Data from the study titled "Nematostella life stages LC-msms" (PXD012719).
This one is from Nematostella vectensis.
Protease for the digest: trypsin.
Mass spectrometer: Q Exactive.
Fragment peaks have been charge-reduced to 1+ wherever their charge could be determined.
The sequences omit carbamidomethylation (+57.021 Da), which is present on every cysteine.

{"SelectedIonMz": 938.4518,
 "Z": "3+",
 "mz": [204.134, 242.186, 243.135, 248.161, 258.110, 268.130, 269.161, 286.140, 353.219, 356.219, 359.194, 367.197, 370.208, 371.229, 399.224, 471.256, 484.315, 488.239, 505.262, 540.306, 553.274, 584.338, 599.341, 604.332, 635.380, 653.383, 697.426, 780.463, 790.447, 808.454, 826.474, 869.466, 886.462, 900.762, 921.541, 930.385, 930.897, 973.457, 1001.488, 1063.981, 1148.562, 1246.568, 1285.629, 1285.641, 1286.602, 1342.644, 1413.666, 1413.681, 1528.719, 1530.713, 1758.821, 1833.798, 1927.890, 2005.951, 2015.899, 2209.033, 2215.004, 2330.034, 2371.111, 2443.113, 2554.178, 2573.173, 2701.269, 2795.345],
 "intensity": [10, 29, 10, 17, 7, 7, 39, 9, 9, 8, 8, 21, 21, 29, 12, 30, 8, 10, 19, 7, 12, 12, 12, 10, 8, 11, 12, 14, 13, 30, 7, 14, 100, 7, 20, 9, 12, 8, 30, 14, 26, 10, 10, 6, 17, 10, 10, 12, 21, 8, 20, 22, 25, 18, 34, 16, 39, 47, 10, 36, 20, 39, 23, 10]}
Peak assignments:
ion	m/z
y2 +TK	248.161
y4 +QE	505.262
y5 +V	604.332
y8 +PNA	886.462
y9 +D	1001.488
y10 +F	1148.562
y11 +H	1285.629
y12 +G	1342.644
y13 +A	1413.681
y16 +MVD	1758.821
y19 +AAD	2015.899
y21 +AQ	2215.004
y22 +D	2330.034
y23 +L	2443.113
y24²⁺ +E	1286.602
y25³⁺ +K	900.762
b2 +LK	242.186
b3 +E	371.229
b4 +L	484.315
b5 +D	599.341
b8 +AQA	869.466
b12	1285.641
b15 +DAG	1528.719
b18 +HFD	1927.890
y3-H2O	359.194
y4-NH3	488.239
y20-NH3²⁺	1063.981
y24-H2O	2554.178
b3-H2O	353.219
EL internal	243.135
QE internal	258.110
VDA internal	286.140
Match: LKELDAQAADMVDAGHFDPNAVQETK (confident)
Chemical formula: C120H189N33O43S
Monoisotopic mass: 2812.3338 Da
Intensity explained: 58%
Backbone bonds with an ion: 18 of 25
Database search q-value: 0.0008
Protein: Spectrin beta chain (NEMVEDRAFT_v1g165235, A7S1C0)
Precursor neutral mass: 2812.334 Da
Residues the ladder does not order: A6-Q7, A9-D10, M11-V12, P19-A21, Q23-E24, T25-K26